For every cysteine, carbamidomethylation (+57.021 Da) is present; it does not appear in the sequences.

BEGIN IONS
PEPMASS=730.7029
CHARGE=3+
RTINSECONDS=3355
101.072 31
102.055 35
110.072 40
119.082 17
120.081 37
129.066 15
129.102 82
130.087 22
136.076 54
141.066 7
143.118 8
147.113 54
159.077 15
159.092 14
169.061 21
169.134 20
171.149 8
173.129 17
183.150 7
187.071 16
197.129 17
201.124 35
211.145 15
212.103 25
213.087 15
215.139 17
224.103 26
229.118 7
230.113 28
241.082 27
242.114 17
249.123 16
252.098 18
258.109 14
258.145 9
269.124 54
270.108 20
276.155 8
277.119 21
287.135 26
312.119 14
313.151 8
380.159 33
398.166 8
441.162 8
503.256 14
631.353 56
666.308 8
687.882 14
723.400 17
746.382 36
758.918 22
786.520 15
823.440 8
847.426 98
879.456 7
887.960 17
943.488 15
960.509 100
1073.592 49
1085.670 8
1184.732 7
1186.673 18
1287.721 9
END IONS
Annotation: [(960.51, "y(8)"), (847.43, "y(7)"), (129.10, "y(1)-H2O"), (631.35, "y(5)"), (147.11, "y(1)"), (269.12, "GTQ-H2O internal"), (1073.59, "y(9)"), (746.38, "y(6)"), (102.06, "a(1)"), (101.07, "immonium Q"), (230.11, "TQ internal"), (287.14, "GTQ internal"), (212.10, "TQ-H2O internal"), (758.92, "y(14)^2"), (130.09, "y(1)-NH3"), (169.06, "b(2)-H2O"), (270.11, "b(3)-H2O"), (1186.67, "y(10)"), (215.14, "TL internal"), (887.96, "y(16)^2"), (197.13, "TL-H2O internal"), (723.40, "y(13)^2"), (187.07, "b(2)"), (943.49, "y(8)-NH3"), (159.08, "a(2)"), (258.11, "QE internal"), (687.88, "y(12)^2"), (1287.72, "y(11)"), (258.15, "y(2)-H2O"), (823.44, "y(15)^2"), (398.17, "b(4)-H2O"), (276.16, "y(2)"), (879.46, "y(16)-NH3^2")]
ID: EGTQEEAASTLLLTDAQREK
How sure: almost certain, 99%
Formula: C90H152N26O37
Monoisotopic mass: 2189.0812 Da
Intensity explained: 64%
Backbone bonds with an ion: 15 of 19
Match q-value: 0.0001

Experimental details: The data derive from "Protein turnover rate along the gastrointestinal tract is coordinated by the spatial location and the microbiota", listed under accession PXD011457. Sample from Mus musculus. The sample: fraction: SAX fraction pH 3. Digestion: trypsin. MS/MS fragmentation: HCD.